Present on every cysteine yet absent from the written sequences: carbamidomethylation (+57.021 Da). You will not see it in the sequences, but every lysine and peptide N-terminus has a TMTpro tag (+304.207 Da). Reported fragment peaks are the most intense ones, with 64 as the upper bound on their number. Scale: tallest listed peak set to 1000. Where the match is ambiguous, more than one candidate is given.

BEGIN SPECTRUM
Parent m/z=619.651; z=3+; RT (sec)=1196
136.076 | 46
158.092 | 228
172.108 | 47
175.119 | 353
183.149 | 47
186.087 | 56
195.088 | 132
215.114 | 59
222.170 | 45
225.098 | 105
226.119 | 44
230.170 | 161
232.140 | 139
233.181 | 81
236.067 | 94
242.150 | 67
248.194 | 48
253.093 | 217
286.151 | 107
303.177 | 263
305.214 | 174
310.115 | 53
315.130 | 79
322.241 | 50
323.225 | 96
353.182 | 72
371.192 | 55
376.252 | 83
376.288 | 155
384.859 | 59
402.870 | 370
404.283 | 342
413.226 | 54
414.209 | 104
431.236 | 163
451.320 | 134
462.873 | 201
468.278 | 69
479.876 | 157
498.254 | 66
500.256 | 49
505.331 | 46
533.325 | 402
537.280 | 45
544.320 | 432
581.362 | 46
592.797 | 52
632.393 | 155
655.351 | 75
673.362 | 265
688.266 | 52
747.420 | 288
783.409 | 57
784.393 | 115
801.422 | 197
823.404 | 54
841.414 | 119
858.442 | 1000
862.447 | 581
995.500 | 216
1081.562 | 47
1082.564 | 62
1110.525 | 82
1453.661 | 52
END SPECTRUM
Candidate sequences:
1. VEVDDHGQELQAGR (99%)
Modifications: only the fixed ones | Share of listed intensity explained: 77% | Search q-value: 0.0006 | Protein match: C-type lectin domain family 10 member A (Clec10a, P49301) | Neutral mass: 1855.931 Da | Stretches of unproven order: none
Peak identities: {"y1-17": 158.092, "y1": 175.119, "int(GQ)": 186.087, "int(HG)": 195.088, "y2-17": 215.114, "int(DH-28)": 225.098, "y2": 232.140, "int(LQ)": 242.150, "int(DH)": 253.093, "y3-17": 286.151, "y3": 303.177, "tag ion": 305.214, "int(DHG)": 310.115, "int(GQE)": 315.130, "int(QEL-18)": 353.182, "int(QEL)": 371.192, "a1": 376.288, "b1": 404.283, "y4-18": 413.226, "y4-17": 414.209, "y4": 431.236, "y9^2": 498.254, "b6^2": 500.256, "a2": 505.331, "b2": 533.325, "y5": 544.320, "b8^2": 592.797, "b3": 632.393, "y6-18": 655.351, "y6": 673.362, "b4": 747.420, "y7-18": 783.409, "y7-17": 784.393, "y7": 801.422, "y8-17": 841.414, "y8": 858.442, "b5": 862.447, "y9": 995.500, "y10": 1110.525, "y13": 1453.661}

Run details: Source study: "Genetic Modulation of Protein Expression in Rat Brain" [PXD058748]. Sampled organism(s): Rattus norvegicus. Experimental condition: material: whole brain. The protease used was trypsin. Which instrument and fragmentation? Orbitrap Fusion and HCD.